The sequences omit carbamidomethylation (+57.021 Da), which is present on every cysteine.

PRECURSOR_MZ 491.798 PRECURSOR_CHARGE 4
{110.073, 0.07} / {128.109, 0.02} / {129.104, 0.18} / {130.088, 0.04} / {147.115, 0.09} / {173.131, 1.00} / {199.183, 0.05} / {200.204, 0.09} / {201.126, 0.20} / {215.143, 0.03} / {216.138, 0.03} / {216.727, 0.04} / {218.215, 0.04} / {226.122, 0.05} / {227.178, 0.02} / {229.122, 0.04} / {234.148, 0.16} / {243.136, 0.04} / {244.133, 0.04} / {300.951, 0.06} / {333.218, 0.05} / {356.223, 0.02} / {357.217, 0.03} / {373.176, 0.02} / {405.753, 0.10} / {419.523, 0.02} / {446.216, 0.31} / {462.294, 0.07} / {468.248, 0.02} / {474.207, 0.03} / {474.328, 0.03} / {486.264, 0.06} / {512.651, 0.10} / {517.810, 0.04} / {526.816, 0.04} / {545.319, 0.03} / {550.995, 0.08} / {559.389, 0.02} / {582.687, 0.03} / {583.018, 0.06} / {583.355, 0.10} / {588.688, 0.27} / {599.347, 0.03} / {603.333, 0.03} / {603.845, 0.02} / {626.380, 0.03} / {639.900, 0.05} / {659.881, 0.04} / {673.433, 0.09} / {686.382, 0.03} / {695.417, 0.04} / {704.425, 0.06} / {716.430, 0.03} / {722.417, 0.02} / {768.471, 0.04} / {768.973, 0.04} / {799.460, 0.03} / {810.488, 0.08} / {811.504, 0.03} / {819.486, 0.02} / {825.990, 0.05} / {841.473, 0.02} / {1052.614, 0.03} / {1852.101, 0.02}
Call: SLLDKELIELHNLLVSK, 0.99
Matched intensity: 77% | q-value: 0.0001 | Protein match: Glutamyl-tRNA(Gln) amidotransferase subunit A (gatA, A0AAW9K2H9)
Annotated peaks: [(147.115, "y1"), (234.148, "y2"), (333.218, "y3"), (559.389, "y5"), (673.433, "y6"), (810.488, "y7"), (405.753, "y7²⁺"), (462.294, "y8²⁺"), (1052.614, "y9"), (526.816, "y9²⁺"), (583.355, "y10²⁺"), (639.900, "y11²⁺"), (704.425, "y12²⁺"), (768.471, "y13²⁺"), (512.651, "y13³⁺"), (825.990, "y14²⁺"), (550.995, "y14³⁺"), (588.688, "y15³⁺"), (626.380, "y16³⁺"), (201.126, "b2"), (686.382, "b6"), (799.460, "b7"), (129.104, "y1-H2O"), (130.088, "y1-NH3"), (216.138, "y2-H2O"), (215.143, "y4-NH3²⁺"), (517.810, "y9-H2O²⁺"), (695.417, "y12-H2O²⁺"), (173.131, "a2"), (199.183, "int LL-CO"), (227.178, "int LL"), (229.122, "int LD"), (243.136, "int EL"), (244.133, "int DK"), (356.223, "int ELI"), (357.217, "int LDK"), (373.176, "int DKE"), (486.264, "int LDKE"), (110.073, "imm. H"), (768.973, "y13²⁺ 13C")]

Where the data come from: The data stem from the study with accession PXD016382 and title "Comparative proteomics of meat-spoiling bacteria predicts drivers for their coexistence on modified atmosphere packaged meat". The digest was prepared with trypsin. Note that the data were acquired on Q Exactive HF-X with HCD fragmentation.